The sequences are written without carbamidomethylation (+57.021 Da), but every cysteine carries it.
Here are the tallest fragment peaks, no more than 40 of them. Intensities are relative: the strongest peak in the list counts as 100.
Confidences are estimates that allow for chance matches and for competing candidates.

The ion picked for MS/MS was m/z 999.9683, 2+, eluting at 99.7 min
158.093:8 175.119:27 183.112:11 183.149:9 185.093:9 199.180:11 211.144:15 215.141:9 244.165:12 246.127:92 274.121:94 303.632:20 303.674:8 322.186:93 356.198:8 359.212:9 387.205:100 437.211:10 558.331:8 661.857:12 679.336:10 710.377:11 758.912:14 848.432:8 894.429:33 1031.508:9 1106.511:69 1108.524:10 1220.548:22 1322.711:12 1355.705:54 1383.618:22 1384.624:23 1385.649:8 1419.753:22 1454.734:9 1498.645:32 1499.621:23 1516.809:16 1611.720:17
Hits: no reliable match

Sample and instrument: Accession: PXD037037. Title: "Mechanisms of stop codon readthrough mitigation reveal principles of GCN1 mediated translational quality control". Organisms in this study: Caenorhabditis elegans and Homo sapiens. Protein digestion was performed with trypsin. For these measurements the instrument was Q Exactive HF and fragmentation was done by HCD.